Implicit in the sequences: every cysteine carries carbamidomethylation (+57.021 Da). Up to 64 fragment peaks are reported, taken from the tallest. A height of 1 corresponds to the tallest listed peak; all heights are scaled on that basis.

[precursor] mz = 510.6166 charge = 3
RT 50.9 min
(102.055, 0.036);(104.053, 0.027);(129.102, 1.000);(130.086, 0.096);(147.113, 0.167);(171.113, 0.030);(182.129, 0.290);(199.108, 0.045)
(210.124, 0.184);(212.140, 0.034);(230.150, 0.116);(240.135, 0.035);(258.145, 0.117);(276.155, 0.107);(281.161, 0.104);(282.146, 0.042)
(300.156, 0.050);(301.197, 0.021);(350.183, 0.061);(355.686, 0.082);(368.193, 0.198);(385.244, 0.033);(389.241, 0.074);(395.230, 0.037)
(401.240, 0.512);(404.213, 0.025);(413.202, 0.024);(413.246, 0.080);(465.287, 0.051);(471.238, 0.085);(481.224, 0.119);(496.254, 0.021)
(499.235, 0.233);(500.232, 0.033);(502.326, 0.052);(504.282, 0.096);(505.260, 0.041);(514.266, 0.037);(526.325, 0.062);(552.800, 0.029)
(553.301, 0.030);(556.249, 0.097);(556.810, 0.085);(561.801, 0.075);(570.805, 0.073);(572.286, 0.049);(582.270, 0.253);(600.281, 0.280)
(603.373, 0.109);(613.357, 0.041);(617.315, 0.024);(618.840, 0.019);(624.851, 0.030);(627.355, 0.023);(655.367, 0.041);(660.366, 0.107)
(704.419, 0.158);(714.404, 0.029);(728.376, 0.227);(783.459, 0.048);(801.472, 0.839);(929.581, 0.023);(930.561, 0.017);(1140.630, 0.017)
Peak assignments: 147.113 y1 +K, 276.155 y2 +E, 389.241 y3 +I, 502.326 y4 +I, 603.373 y5 +T, 704.419 y6 +T, 801.472 y7 +P, 401.240 y7 2+, 465.287 y8 2+ +K, 624.851 y11 2+ +SMT, 660.366 y12 2+ +A, 282.146 b3 +[-17.0265]-QVA, 129.102 y1-H2O, 130.086 y1-NH3, 258.145 y2-H2O, 783.459 y7-H2O, 618.840 b12-H2O 2+, 300.156 PTT internal, 526.325 PTTII internal, 655.367 PTTIIE internal, 102.055 immonium E, 104.053 immonium M
First choice: [-17.0265]-QVASMTKPTTIIEK
Estimated confidence: good
PTMs: cyclisation to pyroglutamate on the N-terminus
Elemental formula: C67H116N16O22S
Mass error: +7.1 ppm
Share of listed intensity explained: 52%
Organism: Homo sapiens
Observed mass: 1528.828 Da
Order not fixed by the main ion series: Q1-V2, S4-T6

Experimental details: Sample species: Homo sapiens. Digestion protease: trypsin. Fragmentation was carried out by HCD.